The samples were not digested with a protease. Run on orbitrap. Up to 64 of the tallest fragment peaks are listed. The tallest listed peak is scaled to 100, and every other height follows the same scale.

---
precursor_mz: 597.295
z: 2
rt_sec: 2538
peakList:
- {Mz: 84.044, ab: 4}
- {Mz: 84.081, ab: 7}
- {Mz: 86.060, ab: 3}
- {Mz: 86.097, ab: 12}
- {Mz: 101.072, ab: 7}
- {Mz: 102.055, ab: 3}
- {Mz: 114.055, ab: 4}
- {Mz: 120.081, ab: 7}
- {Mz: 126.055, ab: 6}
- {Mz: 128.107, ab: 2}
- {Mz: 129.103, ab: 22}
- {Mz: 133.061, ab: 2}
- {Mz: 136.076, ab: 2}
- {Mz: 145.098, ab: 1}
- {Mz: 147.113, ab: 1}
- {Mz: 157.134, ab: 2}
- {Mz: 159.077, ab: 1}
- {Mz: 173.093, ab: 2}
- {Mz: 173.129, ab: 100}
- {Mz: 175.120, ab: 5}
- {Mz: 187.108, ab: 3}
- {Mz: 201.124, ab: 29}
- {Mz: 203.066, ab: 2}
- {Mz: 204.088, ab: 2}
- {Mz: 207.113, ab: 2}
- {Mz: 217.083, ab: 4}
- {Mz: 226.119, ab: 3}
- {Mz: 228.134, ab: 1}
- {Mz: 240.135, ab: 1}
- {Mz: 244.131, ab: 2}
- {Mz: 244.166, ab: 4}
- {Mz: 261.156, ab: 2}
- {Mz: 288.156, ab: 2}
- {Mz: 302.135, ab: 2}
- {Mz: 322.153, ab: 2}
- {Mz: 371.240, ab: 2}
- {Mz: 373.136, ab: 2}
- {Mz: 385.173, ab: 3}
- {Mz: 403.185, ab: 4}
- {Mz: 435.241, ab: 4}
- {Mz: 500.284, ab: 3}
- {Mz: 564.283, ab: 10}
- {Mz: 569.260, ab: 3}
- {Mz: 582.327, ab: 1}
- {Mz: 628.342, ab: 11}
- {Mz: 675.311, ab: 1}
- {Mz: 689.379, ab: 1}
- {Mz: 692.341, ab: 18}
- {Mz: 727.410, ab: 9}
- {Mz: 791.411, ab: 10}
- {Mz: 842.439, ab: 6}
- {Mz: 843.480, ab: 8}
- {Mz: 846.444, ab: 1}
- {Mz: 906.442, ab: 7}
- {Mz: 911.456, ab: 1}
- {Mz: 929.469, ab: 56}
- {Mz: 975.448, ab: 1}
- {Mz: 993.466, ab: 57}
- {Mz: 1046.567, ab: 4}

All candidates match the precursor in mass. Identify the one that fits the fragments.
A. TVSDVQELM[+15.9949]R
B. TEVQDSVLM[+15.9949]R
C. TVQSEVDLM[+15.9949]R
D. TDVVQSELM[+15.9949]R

(A)
Count the b and y ions that match: 11 for A, 3 for B, 5 for C and 5 for D.

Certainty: almost certain, 99%
Assignments: immonium E-H2O at 84.044 | immonium L/I at 86.097 | immonium Q at 101.072 | immonium E at 102.055 | a2 at 173.129 | y1 at 175.120 | int(VS) at 187.108 | b2 at 201.124 | int(SD) at 203.066 | int(VQ) at 228.134 | b3 at 288.156 | int(VSD) at 302.135 | y2 at 322.153 | y3-CH4SO at 371.240 | b4-H2O at 385.173 | b4 at 403.185 | y3 at 435.241 | y4-CH4SO at 500.284 | y4 at 564.283 | y5-CH4SO at 628.342 | y5-NH3 at 675.311 | y5 at 692.341 | y6-CH4SO at 727.410 | y6 at 791.411 | y7-CH4SO at 842.439 | y7 at 906.442 | y8-CH4SO at 929.469 | y8 at 993.466